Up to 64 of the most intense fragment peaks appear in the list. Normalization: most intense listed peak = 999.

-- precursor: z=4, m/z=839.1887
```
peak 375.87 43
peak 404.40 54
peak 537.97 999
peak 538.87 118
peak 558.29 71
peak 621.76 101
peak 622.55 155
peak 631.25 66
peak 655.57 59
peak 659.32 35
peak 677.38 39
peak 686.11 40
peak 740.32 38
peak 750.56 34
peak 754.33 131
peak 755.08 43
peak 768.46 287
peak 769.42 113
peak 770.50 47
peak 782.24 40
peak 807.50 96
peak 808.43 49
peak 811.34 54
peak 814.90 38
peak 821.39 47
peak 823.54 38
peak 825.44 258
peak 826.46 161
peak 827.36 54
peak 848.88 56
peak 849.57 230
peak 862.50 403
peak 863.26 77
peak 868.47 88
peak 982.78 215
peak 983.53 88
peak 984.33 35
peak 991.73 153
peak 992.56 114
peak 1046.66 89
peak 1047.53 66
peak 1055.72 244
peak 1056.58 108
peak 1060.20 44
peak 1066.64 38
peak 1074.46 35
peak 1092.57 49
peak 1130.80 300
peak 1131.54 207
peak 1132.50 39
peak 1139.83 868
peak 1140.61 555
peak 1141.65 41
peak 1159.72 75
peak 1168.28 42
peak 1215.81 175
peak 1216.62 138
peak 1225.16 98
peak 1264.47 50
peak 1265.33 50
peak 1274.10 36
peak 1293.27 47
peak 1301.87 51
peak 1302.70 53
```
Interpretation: no peptide assigned
Measured neutral mass: 3352.726 Da

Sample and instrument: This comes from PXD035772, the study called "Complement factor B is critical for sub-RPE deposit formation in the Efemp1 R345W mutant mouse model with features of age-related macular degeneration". The sample comes from Mus musculus. For digestion, trypsin was used. Fragment spectra were generated by CID and measured on Orbitrap Fusion Lumos. Fragment masses are of low resolution, good to about 0.5 m/z.